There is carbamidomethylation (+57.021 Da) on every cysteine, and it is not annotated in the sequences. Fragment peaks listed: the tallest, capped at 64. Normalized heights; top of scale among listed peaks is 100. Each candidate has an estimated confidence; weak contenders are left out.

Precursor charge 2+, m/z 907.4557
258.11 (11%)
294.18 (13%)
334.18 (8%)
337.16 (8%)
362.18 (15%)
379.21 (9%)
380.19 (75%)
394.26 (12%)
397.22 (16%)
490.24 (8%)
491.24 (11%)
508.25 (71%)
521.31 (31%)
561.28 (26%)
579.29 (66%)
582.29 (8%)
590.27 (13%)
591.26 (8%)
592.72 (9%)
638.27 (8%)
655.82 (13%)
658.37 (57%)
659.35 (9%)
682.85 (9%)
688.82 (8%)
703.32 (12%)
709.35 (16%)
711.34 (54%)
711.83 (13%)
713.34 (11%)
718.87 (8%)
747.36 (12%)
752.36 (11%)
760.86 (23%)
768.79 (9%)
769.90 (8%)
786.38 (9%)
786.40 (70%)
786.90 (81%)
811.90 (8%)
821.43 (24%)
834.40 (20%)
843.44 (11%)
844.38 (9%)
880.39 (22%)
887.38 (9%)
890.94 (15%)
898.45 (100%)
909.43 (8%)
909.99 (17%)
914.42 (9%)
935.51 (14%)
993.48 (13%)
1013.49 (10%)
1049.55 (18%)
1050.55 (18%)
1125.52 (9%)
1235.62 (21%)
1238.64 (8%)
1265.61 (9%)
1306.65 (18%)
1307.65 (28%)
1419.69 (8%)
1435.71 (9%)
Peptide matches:
1. ELHQAWDLYHQVFK	99%
Formula: C86H120N22O22
Calculated monoisotopic mass: 1812.8948 Da
Intensity explained: 72%
Bond coverage: 12 of 13
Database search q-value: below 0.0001
Neutral mass: 1812.897 Da
Residues whose order the peaks leave open: E1-L2
Ion assignments: 294.18 [y2], 337.16 [internal-HQA], 362.18 [b3-H2O], 379.21 [internal-LHQ], 380.19 [b3], 490.24 [b4-H2O], 508.25 [b4], 521.31 [y4], 561.28 [b5-H2O], 579.29 [b5], 658.37 [y5], 709.35 [y11-NH3^2], 711.34 [b11^2], 747.36 [b6-H2O], 752.36 [b12-NH3^2], 760.86 [b12^2], 786.40 [y12^2], 786.90 [y12^2 13C], 821.43 [y6], 834.40 [b13^2], 880.39 [b7], 898.45 [precursor-H2O^2], 993.48 [b8], 1049.55 [y8], 1050.55 [y8 13C], 1235.62 [y9], 1306.65 [y10], 1307.65 [y10 13C]

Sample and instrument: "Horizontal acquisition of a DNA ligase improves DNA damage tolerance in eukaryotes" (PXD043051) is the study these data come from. Taxon: Adineta vaga. Recorded for this sample: material: whole animal soluble protein extract. The proteins had been digested by trypsin. Instrument used: timsTOF Pro.